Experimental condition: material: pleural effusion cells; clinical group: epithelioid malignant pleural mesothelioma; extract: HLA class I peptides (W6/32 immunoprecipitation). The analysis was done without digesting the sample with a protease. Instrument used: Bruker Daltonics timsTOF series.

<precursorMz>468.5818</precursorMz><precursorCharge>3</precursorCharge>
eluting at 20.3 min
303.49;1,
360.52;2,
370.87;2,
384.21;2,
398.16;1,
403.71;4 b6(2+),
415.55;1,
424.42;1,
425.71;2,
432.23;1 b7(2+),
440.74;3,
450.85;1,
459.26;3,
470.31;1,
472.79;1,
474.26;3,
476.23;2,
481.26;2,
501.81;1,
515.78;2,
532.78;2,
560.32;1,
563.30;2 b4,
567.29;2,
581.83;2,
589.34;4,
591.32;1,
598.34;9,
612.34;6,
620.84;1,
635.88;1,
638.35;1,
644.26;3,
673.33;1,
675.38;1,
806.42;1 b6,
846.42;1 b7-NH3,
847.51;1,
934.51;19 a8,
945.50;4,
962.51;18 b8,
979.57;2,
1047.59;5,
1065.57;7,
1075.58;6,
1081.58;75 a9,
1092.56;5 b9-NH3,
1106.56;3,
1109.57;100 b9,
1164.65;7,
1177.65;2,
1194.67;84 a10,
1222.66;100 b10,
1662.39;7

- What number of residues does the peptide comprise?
  11 amino acid residues.

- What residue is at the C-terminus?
  Tyrosine, Y.

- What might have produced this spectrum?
  1. SYRRKDGVFLY, probability 0.99

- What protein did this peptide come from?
  Large ribosomal subunit protein uL14 (RPL23, P62829), residues 87 to 97.

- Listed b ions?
  b4, b6, b7, b8, b9 and b10.